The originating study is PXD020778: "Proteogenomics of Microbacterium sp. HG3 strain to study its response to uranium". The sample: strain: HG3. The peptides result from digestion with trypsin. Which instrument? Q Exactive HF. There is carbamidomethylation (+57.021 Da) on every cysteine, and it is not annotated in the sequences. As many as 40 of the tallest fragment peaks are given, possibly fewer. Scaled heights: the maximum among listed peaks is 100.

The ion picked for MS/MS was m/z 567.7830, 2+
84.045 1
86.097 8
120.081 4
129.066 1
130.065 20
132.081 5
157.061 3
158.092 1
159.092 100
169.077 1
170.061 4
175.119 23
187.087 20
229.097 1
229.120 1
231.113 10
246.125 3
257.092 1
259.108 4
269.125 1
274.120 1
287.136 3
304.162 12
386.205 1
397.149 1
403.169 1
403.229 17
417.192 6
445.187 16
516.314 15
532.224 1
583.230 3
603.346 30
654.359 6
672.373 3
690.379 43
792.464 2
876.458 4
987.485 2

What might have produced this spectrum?
* [-17.0265]-QFWSSLVER, 0.99

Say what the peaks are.
84.045 (a1) | 86.097 (Imm-L/I) | 120.081 (Imm-F) | 158.092 (y1-17) | 159.092 (Imm-W) | 175.119 (y1) | 229.120 (int VE) | 231.113 (a2) | 246.125 (int WS-28) | 259.108 (b2) | 274.120 (int WS) | 287.136 (y2-17) | 304.162 (y2) | 386.205 (y3-17) | 403.229 (y3) | 417.192 (a3) | 445.187 (b3) | 516.314 (y4) | 532.224 (b4) | 603.346 (y5) | 672.373 (y6-18) | 690.379 (y6) | 876.458 (y7)

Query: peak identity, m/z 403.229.
The ion y3 accounts for m/z 403.229: the last 3 residues (VER), charge 1+.

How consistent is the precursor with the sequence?
The deviation from the calculated m/z of 567.7826 is +0.8 ppm.

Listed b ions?
b2, b3 and b4.